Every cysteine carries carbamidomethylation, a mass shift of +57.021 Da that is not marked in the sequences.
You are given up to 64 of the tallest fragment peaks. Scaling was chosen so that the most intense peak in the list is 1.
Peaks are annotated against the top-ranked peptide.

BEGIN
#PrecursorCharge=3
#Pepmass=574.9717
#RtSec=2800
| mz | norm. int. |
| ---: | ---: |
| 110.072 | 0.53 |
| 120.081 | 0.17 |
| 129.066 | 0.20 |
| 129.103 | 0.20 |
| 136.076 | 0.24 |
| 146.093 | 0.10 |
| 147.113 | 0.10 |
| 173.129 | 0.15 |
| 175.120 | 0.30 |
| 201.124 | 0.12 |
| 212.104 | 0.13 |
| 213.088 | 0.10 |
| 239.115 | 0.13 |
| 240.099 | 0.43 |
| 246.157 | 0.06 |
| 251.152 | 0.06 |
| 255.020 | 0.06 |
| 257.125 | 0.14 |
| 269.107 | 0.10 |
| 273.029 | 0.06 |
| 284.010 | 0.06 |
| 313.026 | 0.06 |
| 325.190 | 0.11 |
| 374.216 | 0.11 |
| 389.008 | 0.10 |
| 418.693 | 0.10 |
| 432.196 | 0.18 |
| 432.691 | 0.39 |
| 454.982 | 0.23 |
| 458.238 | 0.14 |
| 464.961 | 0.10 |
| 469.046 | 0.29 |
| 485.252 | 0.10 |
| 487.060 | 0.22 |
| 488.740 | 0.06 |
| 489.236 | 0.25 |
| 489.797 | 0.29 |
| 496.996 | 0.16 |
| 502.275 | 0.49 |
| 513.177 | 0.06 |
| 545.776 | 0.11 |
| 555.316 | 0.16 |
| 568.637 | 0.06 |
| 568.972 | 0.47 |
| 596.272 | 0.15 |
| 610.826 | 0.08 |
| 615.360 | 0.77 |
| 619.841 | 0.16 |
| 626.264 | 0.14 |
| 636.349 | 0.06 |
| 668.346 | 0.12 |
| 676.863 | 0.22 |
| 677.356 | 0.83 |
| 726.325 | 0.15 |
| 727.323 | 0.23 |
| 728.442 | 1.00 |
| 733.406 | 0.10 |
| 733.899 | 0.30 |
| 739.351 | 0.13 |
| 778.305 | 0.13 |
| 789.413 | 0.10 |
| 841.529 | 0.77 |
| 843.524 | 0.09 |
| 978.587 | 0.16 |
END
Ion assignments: {"728.442": "y6", "677.356": "y11++", "615.360": "y5", "841.529": "y7", "110.072": "imm H", "502.275": "y4", "568.972": "precursor-H2O+++", "240.099": "b2-NH3", "432.691": "b7-H2O++", "733.899": "y12++", "175.120": "y1", "489.797": "y8++", "489.236": "b8-H2O++", "978.587": "y8", "555.316": "y9++", "619.841": "y10++", "596.272": "b5-H2O", "257.125": "b2", "239.115": "b2-H2O", "668.346": "y11-H2O++", "545.776": "b9-H2O++", "374.216": "y3", "789.413": "y13-NH3++", "269.107": "int MH", "485.252": "y4-NH3", "246.157": "y2", "251.152": "int HL", "513.177": "int N(+0.98)EMH"}
Best candidate: QQIN(+0.98)EMHLLIQQAR
ID confidence: 0.90
Other contenders: QQINEMHLLIQQAR picked at isotope +1 (confidence 0.05)
Mass error: +2.9 ppm; Explained intensity: 64%; Cleavages seen: 12 of 13; Protein match: Exosome complex component 10 (EXOSC10, Q01780); Species: Homo sapiens; Residues whose order the peaks leave open: none

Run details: Taxon: Homo sapiens. Enzyme: trypsin. Precursors were fragmented using HCD.